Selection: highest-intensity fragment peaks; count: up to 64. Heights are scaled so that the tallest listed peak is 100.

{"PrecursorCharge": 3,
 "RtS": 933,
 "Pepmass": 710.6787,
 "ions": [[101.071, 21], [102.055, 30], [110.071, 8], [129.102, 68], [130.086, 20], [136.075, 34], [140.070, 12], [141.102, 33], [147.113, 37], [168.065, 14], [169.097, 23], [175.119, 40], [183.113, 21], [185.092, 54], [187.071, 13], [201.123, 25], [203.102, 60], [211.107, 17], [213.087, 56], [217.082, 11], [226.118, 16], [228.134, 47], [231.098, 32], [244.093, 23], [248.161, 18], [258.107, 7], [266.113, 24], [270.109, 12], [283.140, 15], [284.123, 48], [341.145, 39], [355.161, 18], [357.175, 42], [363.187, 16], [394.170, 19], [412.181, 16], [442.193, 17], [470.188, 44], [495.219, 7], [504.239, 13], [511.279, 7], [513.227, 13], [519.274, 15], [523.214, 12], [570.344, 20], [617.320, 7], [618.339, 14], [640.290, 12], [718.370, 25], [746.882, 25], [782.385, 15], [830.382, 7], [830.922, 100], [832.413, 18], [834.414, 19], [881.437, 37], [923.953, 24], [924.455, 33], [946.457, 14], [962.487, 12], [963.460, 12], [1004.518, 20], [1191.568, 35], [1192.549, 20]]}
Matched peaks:
175.12: y1
570.34: y5
511.28: y10++
718.37: y14++
746.88: y15++
830.92: y17++
923.95: y19++
213.09: b2
284.12: b3
341.15: b4
470.19: b5
1004.52: y10-NH3
266.11: b3-H2O
185.09: a2
442.19: a5
226.12: int. PAG
244.09: int. GGE
258.11: int. AGE
283.14: int. PAGG
355.16: int. PAGE
412.18: int. PAGGE
102.06: immonium E
924.46: y19++ M+1
Proposed sequence: DPAGEPAGGEEVPAPADRAPAR (0.90)
Modified residues: none
Elemental formula: C89H140N28O33
Theoretical neutral mass: 2129.0138 Da
Matched intensity: 44%
Bonds covered: 9 of 21
Measured neutral mass: 2129.014 Da

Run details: The sample was obtained from Homo sapiens. Conditions of this sample: run type: fraction series; material: post-mortem brain tissue; clinical group: dementia; fraction: ERLIC fraction 13. Cleavage enzyme: trypsin. The peptide ions were fragmented by HCD.